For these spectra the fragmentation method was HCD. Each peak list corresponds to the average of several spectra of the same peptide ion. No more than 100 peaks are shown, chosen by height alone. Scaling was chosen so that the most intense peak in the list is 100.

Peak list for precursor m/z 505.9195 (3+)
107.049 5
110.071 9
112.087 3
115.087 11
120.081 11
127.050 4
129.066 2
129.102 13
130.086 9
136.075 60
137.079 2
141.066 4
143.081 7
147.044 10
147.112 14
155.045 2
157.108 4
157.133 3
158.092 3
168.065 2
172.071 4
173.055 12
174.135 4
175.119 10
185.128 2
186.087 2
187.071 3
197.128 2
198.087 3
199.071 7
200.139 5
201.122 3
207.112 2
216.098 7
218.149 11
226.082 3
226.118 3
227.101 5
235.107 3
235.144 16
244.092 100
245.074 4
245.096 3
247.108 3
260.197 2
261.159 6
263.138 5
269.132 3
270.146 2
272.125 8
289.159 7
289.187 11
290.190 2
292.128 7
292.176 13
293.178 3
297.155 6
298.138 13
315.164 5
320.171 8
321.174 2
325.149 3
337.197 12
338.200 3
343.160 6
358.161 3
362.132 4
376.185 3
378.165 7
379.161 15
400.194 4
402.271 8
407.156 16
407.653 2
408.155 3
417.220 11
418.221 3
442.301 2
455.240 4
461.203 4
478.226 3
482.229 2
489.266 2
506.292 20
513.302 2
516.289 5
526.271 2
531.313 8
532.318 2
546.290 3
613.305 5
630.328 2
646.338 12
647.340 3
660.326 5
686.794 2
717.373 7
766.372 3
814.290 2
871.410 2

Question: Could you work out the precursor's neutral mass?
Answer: Subtract 1.00728 from the m/z and multiply the result by 3: 1514.737 Da.

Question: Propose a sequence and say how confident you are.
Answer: RYYL[Dioxidation]GNADEIAAK
Reliability: 0.99

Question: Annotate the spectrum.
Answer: 112.087 is imm R-NH3, 129.102 is y(1)-H2O+, 130.086 is y(1)-NH3+, 136.075 is imm Y, 137.079 is imm Y 13C, 147.112 is y(1)+, 200.139 is y(2)-H2O+, 201.122 is y(2)-NH3+, 218.149 is y(2)+, 289.187 is y(3)+, 290.190 is y(3)+ 13C, 292.176 is a(2)+, 293.178 is a(2)+ 13C, 315.164 is y(6)-NH3++, 320.171 is b(2)+, 321.174 is b(2)+ 13C, 358.161 is int DEI, 400.194 is b(6)++, 402.271 is y(4)+, 455.240 is a(3)+, 513.302 is y(5)-H2O+, 531.313 is y(5)+, 532.318 is y(5)+ 13C, 646.338 is y(6)+, 647.340 is y(6)+ 13C, 717.373 is y(7)+, 871.410 is y(9)-NH3+

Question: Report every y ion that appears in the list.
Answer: y1, y2, y3, y4, y5, y6 and y7.

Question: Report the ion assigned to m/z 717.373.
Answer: The identity of the m/z 717.373 peak is y(7)+: the last 7 residues (ADEIAAK), charge 1+.